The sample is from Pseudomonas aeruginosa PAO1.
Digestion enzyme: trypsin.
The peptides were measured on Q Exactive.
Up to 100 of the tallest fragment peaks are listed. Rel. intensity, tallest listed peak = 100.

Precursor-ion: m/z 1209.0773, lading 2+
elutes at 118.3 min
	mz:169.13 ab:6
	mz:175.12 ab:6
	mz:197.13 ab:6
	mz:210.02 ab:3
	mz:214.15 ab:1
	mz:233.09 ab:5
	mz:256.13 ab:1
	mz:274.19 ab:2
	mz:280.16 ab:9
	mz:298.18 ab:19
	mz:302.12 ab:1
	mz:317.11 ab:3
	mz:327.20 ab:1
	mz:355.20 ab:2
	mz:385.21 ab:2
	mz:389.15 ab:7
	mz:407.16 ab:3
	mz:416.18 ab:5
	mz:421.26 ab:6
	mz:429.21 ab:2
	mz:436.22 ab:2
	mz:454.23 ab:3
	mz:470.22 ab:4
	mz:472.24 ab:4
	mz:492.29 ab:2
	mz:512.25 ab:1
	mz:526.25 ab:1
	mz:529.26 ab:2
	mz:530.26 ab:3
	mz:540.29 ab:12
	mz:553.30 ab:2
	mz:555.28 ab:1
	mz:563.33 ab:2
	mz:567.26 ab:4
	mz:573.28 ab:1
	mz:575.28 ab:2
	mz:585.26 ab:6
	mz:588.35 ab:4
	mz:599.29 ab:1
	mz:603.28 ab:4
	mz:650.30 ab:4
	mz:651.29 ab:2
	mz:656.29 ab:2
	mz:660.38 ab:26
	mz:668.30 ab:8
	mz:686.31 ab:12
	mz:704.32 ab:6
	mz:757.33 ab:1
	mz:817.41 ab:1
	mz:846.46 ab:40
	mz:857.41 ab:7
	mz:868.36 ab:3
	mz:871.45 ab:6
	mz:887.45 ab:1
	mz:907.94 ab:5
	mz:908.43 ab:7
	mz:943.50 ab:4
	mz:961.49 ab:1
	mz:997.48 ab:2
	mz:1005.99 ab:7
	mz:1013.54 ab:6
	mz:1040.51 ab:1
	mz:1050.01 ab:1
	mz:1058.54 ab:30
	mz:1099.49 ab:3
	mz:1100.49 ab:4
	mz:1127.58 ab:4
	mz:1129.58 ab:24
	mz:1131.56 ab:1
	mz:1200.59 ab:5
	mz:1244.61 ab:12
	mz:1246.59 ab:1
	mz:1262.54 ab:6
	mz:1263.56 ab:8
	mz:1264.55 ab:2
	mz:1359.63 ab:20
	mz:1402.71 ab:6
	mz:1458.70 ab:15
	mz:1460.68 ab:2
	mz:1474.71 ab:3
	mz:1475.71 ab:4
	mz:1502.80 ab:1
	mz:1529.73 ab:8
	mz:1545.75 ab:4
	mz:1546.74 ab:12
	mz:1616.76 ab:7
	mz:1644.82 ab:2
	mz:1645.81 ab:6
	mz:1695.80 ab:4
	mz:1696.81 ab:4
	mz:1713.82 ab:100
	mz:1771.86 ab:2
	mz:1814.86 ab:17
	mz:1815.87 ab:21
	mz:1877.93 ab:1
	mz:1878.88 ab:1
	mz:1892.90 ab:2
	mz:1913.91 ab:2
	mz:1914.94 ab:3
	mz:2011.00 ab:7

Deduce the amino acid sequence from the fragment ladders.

Taking the precursor at m/z 1209.0773 with its charge of 2+, we get a neutral mass of 2416.140 Da.

With water plus a proton (19.018) as the starting point, the y ladder from the C-terminus reads:
y1 175.12: +156.10 = R
y2 274.19: +99.07 = V
y3 421.26: +147.07 = F
y4 492.29: +71.03 = A
y5 563.33: +71.04 = A
y6 660.38: +97.05 = P
y7 846.46: +186.08 = W
y8 961.49: +115.03 = D
y10 1129.58: +168.09 = possibly A + P
y11 1244.61: +115.03 = D
y13 1458.70: +214.09 = possibly D + V
y14 1529.73: +71.03 = A
y15 1616.76: +87.03 = S
y16 1713.82: +97.06 = P
y17 1814.86: +101.04 = T
y19 2011.00: +196.14 = possibly P + V
Interval from the last y ion to the full peptide (MH+): 406.15 = unidentified residues

b series | from N-terminus | start H+ (1.007):
b2 233.09: +232.08 = possibly M + T
b4 407.16: +174.07 = a mass that would fit S + S
b6 603.28: +196.12 = possibly P + V
b7 704.32: +101.04 = T

These singly charged ions give only part of the sequence: <gap 232.08><gap 174.07><gap 196.12>TPSA<gap 214.09>D<gap 168.09>DWPAAFVR.

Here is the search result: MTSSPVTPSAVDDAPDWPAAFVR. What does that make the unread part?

The gap of 232.08 is MT, calculated 232.088.
The gap of 174.07 is SS, calculated 174.064.
The gap of 196.12 is PV, calculated 196.121.
The gap of 214.09 is VD, calculated 214.095.
The gap of 168.09 is AP, calculated 168.090.
The peptide's calculated mass is 2416.137 Da.

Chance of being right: 0.99
Peak labels: internal PV-CO 169.13, y_1 175.12, internal PV 197.13, b_2 233.09, internal PSA 256.13, y_2 274.19, internal PVT-H2O 280.16, internal PVT 298.18, b_3-H2O 302.12, internal PSAV 355.20, internal SPVT 385.21, b_4-H2O 389.15, b_4 407.16, y_3 421.26, internal PSAVD 470.22, y_4 492.29, internal PVTPSA 553.30, y_5 563.33, internal PDWPA 567.26, b_6-H2O 585.26, b_6 603.28, y_6 660.38, b_7-H2O 686.31, b_7 704.32, y_7 846.46, y_16²⁺ 857.41, y_17²⁺ 907.94, y_8 961.49, y_19-NH3²⁺ 997.48, y_19²⁺ 1005.99, b_11-H2O 1040.51, y_10 1129.58, y_11 1244.61, y_13 1458.70, y_14 1529.73, y_15 1616.76, y_16-H2O 1695.80, y_16-NH3 1696.81, y_16 1713.82, y_17 1814.86, y_17 iso1 1815.87, y_19 2011.00